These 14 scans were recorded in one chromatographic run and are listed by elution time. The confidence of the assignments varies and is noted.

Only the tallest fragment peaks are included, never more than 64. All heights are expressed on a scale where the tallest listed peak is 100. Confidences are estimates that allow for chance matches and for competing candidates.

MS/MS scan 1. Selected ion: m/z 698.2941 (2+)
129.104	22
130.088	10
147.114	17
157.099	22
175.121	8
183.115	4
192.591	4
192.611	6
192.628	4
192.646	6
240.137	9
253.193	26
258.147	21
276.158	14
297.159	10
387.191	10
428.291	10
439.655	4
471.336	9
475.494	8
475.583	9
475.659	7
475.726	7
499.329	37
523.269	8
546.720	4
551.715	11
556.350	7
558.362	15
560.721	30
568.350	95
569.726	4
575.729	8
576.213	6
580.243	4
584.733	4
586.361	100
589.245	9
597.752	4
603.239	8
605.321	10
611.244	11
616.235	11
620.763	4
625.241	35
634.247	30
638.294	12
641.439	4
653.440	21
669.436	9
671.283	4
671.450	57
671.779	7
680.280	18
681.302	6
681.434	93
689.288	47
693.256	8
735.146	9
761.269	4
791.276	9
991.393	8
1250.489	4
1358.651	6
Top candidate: VGASAHDDSLEEK with a calcium ion in place of two protons (+37.947 Da); the site is not settled
Confidence: 90%
Fragment matches: a2 = 129.104, y1-NH3 = 130.088, y1 = 147.114, b2 = 157.099, y2-H2O = 258.147, y2 = 276.158, b4-H2O = 297.159, y3-H2O = 387.191, b9++ = 439.655, b6 = 523.269, b11-H2O++ = 551.715, b11++ = 560.721, y10-H2O++ = 575.729, y10-NH3++ = 576.213, y10++ = 584.733, y5 = 605.321, y11-H2O++ = 611.244, b12-H2O++ = 616.235, b12++ = 625.241, b7 = 638.294, prec-H2O++ = 689.288, b8 = 791.276, b10 = 991.393

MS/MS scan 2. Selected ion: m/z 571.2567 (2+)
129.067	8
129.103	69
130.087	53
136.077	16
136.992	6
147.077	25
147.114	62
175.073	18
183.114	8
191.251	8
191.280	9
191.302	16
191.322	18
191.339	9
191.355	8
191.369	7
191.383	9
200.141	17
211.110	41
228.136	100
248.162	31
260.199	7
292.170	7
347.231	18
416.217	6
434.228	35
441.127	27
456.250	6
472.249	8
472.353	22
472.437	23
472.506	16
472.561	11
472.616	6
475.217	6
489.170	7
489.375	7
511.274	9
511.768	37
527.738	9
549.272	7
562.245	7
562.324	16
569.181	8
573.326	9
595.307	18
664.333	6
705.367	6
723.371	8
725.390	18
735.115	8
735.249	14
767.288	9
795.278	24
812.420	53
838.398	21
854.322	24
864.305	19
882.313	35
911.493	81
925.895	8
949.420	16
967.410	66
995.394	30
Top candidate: SSEDQPESLK with a sodium ion in place of a proton (+21.982 Da) (unlocalised)
Confidence: 90%
Fragment matches: y1-H2O = 129.103, y1-NH3 = 130.087, a2 = 147.077, y1 = 147.114, b2 = 175.073, y2 = 260.199, y3 = 347.231, b4 = 441.127, y8-H2O++ = 475.217, y9++ = 527.738, prec-H2O++ = 562.245, b5 = 569.181, y5 = 573.326, a7 = 767.288, b7 = 795.278, y7 = 838.398, a8 = 854.322, b8-H2O = 864.305, b8 = 882.313, y8-H2O = 949.420, b9 = 995.394

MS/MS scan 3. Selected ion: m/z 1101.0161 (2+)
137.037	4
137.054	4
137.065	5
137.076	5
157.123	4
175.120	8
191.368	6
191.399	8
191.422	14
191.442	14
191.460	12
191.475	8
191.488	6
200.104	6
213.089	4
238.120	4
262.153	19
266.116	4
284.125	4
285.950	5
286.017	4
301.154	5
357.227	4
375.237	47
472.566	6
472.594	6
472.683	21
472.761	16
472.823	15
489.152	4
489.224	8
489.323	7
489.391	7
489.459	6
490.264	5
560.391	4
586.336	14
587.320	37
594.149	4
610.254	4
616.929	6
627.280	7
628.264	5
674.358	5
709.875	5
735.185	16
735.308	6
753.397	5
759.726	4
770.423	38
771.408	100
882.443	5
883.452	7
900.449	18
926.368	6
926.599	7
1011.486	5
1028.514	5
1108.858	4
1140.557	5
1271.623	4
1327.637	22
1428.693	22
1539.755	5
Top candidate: ETAQNTQTGNQQEPSPN(deam)LSR
Confidence: 99%
Fragment matches: y1 = 175.120, internal AQ = 200.104, b2-H2O = 213.089, y2 = 262.153, b3-H2O = 284.125, internal TAQ = 301.154, y3-H2O = 357.227, y3 = 375.237, y4 = 490.264, y5 = 587.320, b6-H2O = 627.280, b6-NH3 = 628.264, y6 = 674.358, y7-H2O = 753.397, y7 = 771.408, y8-H2O = 882.443, y8 = 900.449, y9-NH3 = 1011.486, y9 = 1028.514, y12 = 1327.637, y13 = 1428.693

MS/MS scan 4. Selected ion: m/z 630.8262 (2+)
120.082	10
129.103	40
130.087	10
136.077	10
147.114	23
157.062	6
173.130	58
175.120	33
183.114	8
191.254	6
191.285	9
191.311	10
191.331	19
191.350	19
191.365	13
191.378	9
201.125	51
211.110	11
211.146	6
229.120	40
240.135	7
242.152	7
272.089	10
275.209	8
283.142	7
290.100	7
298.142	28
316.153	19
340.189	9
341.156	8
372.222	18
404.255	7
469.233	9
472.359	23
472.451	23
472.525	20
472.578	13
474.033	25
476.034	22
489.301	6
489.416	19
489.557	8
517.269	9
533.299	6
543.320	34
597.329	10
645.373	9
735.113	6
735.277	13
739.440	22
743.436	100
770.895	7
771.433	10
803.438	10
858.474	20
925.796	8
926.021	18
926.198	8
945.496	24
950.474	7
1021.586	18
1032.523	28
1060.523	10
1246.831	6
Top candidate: (fo)-SISSDPLEEKK
Confidence: 70%
Lower-ranked matches: S(fo)ISSDPLEEKK [10%]; SIS(fo)SDPLEEKK [5%]
The fragments leave the site open.
Fragment matches, assuming the first: y1-H2O = 129.103, y1-NH3 = 130.087, y1 = 147.114, a2 = 201.125, b2-H2O = 211.110, b2 = 229.120, internal SSD-H2O = 272.089, y2 = 275.209, internal SSD = 290.100, b3-H2O = 298.142, b3 = 316.153, internal PLE = 340.189, y6++ = 372.222, y3 = 404.255, internal PLEE = 469.233, y4 = 533.299, internal PLEEK = 597.329, y6 = 743.436, y7 = 858.474, y8 = 945.496, y9 = 1032.523

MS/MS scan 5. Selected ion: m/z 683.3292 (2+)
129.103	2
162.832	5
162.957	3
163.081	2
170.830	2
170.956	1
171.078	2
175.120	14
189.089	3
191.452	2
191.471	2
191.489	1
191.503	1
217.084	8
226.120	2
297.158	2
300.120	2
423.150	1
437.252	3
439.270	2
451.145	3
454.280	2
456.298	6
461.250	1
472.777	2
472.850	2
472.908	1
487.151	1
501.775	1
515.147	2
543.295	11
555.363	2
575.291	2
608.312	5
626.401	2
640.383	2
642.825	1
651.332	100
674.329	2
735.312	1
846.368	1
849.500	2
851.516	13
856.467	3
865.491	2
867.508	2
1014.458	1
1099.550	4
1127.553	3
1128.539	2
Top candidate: SEM(ox)EPGAAVPALR and a sodium ion in place of a proton (+21.982 Da), position not fixed by the fragments
Confidence: 90%
Fragment matches: y1 = 175.120, a2 = 189.089, b2 = 217.084, internal PGA = 226.120, internal PGAA = 297.158, b3-CH4SO = 300.120, y4-NH3 = 439.270, b4-CH4SO = 451.145, y4 = 456.298, a4 = 487.151, y10++ = 501.775, b4 = 515.147, y11-CH4SO++ = 543.295, y5 = 555.363, y11++ = 575.291, y6 = 626.401, prec-CH4SO++ = 651.332, prec-H2O++ = 674.329, b9-CH4SO = 846.368, y9 = 851.516, b11-CH4SO = 1014.458

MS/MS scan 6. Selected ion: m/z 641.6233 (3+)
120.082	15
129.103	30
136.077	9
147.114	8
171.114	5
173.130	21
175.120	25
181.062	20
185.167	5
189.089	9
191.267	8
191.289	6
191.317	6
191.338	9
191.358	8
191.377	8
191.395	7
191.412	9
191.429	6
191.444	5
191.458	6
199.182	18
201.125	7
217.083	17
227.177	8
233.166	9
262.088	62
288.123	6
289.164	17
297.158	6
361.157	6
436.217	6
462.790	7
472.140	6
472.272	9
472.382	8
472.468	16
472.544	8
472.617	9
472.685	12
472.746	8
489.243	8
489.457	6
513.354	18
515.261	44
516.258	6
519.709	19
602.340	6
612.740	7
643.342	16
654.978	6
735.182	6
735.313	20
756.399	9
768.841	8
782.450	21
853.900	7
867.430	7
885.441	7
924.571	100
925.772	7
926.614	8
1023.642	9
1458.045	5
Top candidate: SEAVLQQEDEGALPENR + a calcium ion in place of two protons (+37.947 Da) (site open)
Confidence: 90%
Fragment matches: y1 = 175.120, a2 = 189.089, b2 = 217.083, b3 = 288.123, y2 = 289.164, y4 = 515.261, y9++ = 519.709, b7 = 756.399, y13++ = 768.841, y15++ = 853.900, b8-H2O = 867.430, b8 = 885.441

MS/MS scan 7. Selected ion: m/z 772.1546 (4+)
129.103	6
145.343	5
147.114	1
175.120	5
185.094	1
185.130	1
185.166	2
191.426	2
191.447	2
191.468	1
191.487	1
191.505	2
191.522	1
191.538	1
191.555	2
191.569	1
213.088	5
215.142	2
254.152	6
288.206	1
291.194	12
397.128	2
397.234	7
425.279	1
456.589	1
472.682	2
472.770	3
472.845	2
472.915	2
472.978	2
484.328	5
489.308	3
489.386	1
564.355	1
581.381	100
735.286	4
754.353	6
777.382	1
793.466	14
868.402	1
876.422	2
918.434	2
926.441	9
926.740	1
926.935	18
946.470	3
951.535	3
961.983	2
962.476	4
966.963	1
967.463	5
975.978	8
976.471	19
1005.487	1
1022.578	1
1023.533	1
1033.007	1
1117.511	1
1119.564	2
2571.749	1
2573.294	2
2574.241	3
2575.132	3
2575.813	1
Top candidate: VTKW(ox)QASEPAHSVNGEGGVLASAPDPPVLR
Confidence: 35%
Fragment matches: y1 = 175.120, internal PD-CO = 185.094, internal LA = 185.130, internal PD = 213.088, y2 = 288.206, y5++ = 291.194, y7++ = 397.234, y4 = 484.328, y5-NH3 = 564.355, y5 = 581.381, y7 = 793.466, b18++ = 926.441, b18++ isotope = 926.935, b8 = 946.470, y9 = 951.535, b19-H2O++ = 966.963, b19-NH3++ = 967.463, b19++ = 975.978, y10 = 1022.578

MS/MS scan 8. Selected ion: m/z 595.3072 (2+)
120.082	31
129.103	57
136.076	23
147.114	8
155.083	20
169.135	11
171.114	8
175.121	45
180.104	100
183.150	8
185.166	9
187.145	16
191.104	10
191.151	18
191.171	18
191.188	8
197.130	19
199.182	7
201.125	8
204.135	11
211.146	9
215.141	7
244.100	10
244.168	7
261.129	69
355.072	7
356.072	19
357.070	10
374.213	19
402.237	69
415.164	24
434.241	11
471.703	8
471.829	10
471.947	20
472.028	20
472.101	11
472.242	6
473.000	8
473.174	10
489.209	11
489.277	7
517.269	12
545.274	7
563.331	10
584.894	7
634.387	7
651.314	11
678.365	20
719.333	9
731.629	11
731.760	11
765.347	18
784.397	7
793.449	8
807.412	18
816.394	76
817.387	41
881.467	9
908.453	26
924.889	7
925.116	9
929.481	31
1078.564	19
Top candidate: IM(ox)LPW(ox)DPTGK
Confidence: 70%
Fragment matches: y1-H2O = 129.103, y1 = 147.114, b2-CH4SO = 197.130, y2 = 204.135, b2 = 261.129, b3 = 374.213, y4 = 402.237, internal PW(ox)D = 415.164, y5 = 517.269, y7 = 816.394, y8 = 929.481

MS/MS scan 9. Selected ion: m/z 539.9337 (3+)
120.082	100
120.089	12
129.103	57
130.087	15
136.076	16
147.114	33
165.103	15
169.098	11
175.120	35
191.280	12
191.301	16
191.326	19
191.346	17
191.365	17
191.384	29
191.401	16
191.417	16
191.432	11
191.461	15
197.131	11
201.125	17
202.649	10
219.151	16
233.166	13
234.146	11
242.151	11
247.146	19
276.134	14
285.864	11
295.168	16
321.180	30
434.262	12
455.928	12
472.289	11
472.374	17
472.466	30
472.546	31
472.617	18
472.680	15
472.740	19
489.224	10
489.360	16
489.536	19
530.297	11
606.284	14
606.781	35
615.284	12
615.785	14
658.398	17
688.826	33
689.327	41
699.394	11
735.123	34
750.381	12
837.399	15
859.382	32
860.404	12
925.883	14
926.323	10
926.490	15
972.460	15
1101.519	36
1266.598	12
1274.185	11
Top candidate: GALFQEISSNDISSK + a sodium ion in place of a proton (+21.982 Da) (site open)
Confidence: 90%
Fragment matches: imm F = 120.082, y1-H2O = 129.103, y1-NH3 = 130.087, y1 = 147.114, y2 = 234.146, b3 = 242.151, y3 = 321.180, y4 = 434.262, y11-H2O++ = 606.284, y11-NH3++ = 606.781, y11++ = 615.284, y11++ isotope = 615.785, y12++ = 688.826, y12++ isotope = 689.327, y8 = 859.382, y9 = 972.460, y10 = 1101.519

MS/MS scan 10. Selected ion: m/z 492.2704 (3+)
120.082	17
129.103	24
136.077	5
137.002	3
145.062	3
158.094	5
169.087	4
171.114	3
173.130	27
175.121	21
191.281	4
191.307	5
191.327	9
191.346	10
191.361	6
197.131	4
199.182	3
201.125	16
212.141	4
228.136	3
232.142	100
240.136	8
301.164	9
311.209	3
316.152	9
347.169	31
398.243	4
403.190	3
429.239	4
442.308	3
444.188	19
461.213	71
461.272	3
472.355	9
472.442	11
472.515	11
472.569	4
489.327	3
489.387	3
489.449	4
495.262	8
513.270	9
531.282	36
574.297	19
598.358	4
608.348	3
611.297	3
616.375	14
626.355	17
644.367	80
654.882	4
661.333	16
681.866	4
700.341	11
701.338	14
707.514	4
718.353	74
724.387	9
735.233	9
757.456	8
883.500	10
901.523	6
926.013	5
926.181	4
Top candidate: KSISDLIGSLNN(deam)GR
Confidence: 99%
Fragment matches: internal GS = 145.062, y1-NH3 = 158.094, internal IG = 171.114, internal SI-CO = 173.130, y1 = 175.121, internal SI = 201.125, internal LN = 228.136, y2 = 232.142, b3-H2O = 311.209, internal ISD = 316.152, y3 = 347.169, b4-H2O = 398.243, internal ISDL = 429.239, y4-NH3 = 444.188, y4 = 461.213, b5-H2O = 513.270, b5 = 531.282, y5 = 574.297, a6 = 616.375, b6-H2O = 626.355, b6 = 644.367, y6 = 661.333, y7-H2O = 700.341, y7 = 718.353, b7 = 757.456, b9-H2O = 883.500

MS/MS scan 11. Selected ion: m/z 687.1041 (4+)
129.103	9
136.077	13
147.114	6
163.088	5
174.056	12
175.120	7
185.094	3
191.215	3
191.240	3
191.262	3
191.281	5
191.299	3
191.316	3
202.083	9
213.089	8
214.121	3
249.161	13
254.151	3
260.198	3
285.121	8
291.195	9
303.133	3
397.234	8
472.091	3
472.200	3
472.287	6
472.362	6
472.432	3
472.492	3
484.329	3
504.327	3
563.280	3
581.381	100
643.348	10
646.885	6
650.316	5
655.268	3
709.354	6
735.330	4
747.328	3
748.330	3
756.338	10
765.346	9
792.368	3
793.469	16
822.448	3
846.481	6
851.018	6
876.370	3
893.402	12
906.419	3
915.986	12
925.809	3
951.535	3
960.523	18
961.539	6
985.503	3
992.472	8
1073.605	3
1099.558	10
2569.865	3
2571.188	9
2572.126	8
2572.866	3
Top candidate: W(kyn)QASEPAHSVNGEGGVLASAPDPPVLR
Confidence: 35%
Fragment matches: a1 = 163.088, y1 = 175.120, internal GGV = 214.121, y5++ = 291.195, y7++ = 397.234, y4 = 484.329, y5 = 581.381, b15-H2O++ = 747.328, b15++ = 756.338, y7 = 793.469, b8-H2O = 893.402, y9 = 951.535

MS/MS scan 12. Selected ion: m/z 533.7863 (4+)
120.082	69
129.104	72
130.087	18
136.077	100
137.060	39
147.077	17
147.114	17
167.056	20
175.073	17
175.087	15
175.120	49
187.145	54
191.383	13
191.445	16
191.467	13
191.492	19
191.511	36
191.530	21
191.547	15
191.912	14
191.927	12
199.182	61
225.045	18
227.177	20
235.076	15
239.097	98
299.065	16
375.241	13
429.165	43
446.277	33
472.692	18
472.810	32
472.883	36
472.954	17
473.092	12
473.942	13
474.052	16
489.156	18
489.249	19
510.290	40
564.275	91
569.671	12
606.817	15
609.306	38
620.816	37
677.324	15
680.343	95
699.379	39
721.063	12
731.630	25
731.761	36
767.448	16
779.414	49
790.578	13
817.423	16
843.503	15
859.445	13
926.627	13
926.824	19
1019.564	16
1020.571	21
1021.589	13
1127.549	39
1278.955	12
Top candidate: RKVDEAPSEDLLVAM(diox)ALSR
Confidence: 90%
Fragment matches: y1 = 175.120, y3 = 375.241, internal PSED = 429.165, y4 = 446.277, b10++ = 564.275, y5 = 609.306, b11++ = 620.816, y6 = 680.343, b6 = 699.379, y7 = 779.414, y15++ = 817.423, b10 = 1127.549

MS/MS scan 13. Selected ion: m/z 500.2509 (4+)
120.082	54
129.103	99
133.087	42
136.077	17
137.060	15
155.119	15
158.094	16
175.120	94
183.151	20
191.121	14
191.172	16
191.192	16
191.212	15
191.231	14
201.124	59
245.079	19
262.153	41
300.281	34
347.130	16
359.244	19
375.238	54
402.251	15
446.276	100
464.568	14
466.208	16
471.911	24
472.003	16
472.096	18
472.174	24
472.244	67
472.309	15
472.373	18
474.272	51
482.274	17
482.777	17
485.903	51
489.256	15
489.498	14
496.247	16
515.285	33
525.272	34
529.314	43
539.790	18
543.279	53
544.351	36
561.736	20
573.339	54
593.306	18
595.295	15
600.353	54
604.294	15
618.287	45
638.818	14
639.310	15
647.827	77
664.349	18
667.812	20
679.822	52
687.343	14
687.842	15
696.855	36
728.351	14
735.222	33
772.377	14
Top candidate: KVDEAPSEDLLVAM(ox)ALSR, carrying a potassium ion in place of a proton (+37.956 Da) at an undetermined site
Confidence: 90%
Fragment matches: y1-NH3 = 158.094, y1 = 175.120, y2 = 262.153, y3 = 375.238, y4 = 446.276, b4 = 472.244, a5 = 515.285, b5-H2O = 525.272, y5-CH4SO = 529.314, b5 = 543.279, y5 = 593.306, y6-CH4SO = 600.353, b11++ = 618.287, y12-CH4SO++ = 647.827, y6 = 664.349, b12++ = 667.812, y12++ = 679.822, y13++ = 728.351

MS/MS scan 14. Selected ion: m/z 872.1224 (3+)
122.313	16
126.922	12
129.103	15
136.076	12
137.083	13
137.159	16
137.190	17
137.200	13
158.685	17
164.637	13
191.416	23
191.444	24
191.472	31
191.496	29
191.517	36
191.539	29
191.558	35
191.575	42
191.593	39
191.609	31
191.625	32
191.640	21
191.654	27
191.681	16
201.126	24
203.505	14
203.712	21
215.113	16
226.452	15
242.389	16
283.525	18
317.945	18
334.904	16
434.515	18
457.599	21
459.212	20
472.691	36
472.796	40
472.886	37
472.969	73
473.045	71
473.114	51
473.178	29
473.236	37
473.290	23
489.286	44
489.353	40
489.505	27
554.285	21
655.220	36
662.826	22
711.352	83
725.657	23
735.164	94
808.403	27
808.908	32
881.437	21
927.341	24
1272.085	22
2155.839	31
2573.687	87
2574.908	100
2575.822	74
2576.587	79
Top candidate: SLEEILNSIPPPPPPAM(ox)TNEAGAPR
Confidence: 30%
Fragment matches: b2 = 201.126, b4 = 459.212, b5-H2O = 554.285, y13++ = 662.826, y14++ = 711.352, y16++ = 808.403, y16++ isotope = 808.908

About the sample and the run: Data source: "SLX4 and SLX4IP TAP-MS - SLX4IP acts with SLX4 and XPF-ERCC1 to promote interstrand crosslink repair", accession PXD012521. In terms of species, the sample is from Homo sapiens. Sample conditions: strain: HEK293T; material: cells; treatment: mitomycin C; dose: 100 ng/ml; time: 24 h; extract: tandem affinity purification (streptavidin and S-protein beads). The proteins had been digested by trypsin. Spectra from Q Exactive, fragmentation method HCD.